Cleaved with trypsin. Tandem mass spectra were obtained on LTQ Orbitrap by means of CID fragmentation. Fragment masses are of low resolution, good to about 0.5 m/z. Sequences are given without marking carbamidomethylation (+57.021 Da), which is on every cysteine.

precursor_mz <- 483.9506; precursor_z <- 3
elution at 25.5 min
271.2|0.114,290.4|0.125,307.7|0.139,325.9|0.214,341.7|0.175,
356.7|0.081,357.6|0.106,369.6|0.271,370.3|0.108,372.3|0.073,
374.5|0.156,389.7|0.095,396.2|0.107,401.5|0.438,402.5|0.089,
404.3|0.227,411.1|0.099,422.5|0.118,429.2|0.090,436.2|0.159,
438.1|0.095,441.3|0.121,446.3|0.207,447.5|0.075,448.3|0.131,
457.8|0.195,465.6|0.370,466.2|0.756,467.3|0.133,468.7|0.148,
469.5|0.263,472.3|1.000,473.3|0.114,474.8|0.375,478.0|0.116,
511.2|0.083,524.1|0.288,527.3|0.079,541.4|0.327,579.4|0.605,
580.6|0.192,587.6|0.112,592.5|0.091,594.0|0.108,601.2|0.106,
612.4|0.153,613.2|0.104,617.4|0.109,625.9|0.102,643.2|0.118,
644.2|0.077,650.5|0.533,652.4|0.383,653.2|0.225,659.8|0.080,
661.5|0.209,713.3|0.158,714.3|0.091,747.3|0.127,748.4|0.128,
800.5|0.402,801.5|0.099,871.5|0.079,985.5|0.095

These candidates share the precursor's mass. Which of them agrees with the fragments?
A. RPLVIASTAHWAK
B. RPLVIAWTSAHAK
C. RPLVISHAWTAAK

A

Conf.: 99%
Annotated peaks: {"y4++": 271.2, "b5++": 290.4, "b6++": 325.9, "y3": 404.3, "y8++": 436.2, "b4-H2O": 448.3, "b4": 466.2, "b4 iso1": 467.3, "b10++": 524.1, "y4": 541.4, "b5": 579.4, "b5 iso1": 580.6, "y5": 612.4, "b6": 650.5, "b12++": 652.4, "y6": 713.3, "y6 iso1": 714.3, "y7": 800.5, "y7 iso1": 801.5, "y8": 871.5}